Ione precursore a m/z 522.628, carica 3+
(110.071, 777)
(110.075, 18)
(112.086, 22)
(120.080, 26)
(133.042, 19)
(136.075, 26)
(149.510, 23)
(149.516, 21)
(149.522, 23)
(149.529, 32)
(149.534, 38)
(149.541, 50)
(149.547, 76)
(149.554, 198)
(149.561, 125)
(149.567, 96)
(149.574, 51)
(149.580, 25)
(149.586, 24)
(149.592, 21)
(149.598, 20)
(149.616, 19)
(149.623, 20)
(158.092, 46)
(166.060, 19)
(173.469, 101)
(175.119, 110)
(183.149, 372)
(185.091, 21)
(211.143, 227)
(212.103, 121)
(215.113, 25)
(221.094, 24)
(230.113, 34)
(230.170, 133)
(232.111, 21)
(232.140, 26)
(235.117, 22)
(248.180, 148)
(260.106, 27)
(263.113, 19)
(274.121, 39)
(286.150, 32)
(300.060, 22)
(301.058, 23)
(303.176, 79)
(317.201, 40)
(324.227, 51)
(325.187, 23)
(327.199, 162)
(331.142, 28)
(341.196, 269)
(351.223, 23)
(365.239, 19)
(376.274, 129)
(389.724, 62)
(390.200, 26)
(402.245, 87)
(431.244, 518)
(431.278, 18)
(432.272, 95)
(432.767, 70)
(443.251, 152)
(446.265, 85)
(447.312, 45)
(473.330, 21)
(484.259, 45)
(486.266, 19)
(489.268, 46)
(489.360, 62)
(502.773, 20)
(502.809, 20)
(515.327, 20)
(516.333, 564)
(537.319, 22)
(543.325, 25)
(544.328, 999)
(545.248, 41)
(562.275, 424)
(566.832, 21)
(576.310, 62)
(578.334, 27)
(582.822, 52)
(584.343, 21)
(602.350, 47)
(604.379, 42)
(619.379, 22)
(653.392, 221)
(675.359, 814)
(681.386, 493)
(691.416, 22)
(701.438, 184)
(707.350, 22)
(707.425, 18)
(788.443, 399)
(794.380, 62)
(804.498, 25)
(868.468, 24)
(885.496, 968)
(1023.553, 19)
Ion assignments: [(110.07, "immonium H"), (112.09, "immonium R-NH3"), (133.04, "immonium C(cam)"), (158.09, "y1-NH3"), (175.12, "y1"), (183.15, "int. PL-CO"), (211.14, "int. PL"), (215.11, "y2-NH3"), (230.17, "tag ion"), (232.11, "int. C[Carbamidomethyl]V-CO"), (232.14, "y2"), (235.12, "int. HP"), (260.11, "int. C[Carbamidomethyl]V"), (274.12, "int. LC[Carbamidomethyl]"), (286.15, "y3-NH3"), (303.18, "y3"), (317.20, "b1"), (324.23, "int. PLL"), (331.14, "int. C[Carbamidomethyl]VA"), (341.20, "b4++"), (389.72, "b5++"), (402.25, "y4"), (431.24, "b2"), (443.25, "y8++"), (446.27, "b6++"), (484.26, "int. PLLC[Carbamidomethyl]"), (502.81, "b7++"), (516.33, "a3"), (544.33, "b3"), (545.25, "y5-NH3"), (562.28, "y5"), (582.82, "b8++"), (653.39, "a4"), (675.36, "y6"), (681.39, "b4"), (788.44, "y7"), (868.47, "y8-NH3"), (885.50, "y8")]
Leading candidate: [TMT6plex]-SNIHPLLC[Carbamidomethyl]VAGR
Confidence: confident
Modifications: a TMT 6/10/11-plex tag on the N-terminus and carbamidomethylation on C8; Molecular formula: C65[13C]4H117N20[15N]O18S; Share of listed intensity explained: 74%; Cleavages seen: 11 of 11; Source protein: Enoyl reductase (ER) domain-containing protein (CTHT_0017840, G0S2N2); Location: 160-171; Taxon: Chaetomium thermophilum; Measured neutral mass: 1564.862 Da

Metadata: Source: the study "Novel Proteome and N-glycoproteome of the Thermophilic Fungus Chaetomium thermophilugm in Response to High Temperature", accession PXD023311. Species: Thermochaetoides thermophila. Sample conditions: strain: CGMCC 3.17990; material: mycelium; medium: CCM medium; time: 3 days growth; temperature: 30, 50 and 55 °C mixed in one TMT set; fraction: 14. The proteins had been digested by trypsin. Spectra were recorded on Q Exactive Plus using HCD fragmentation.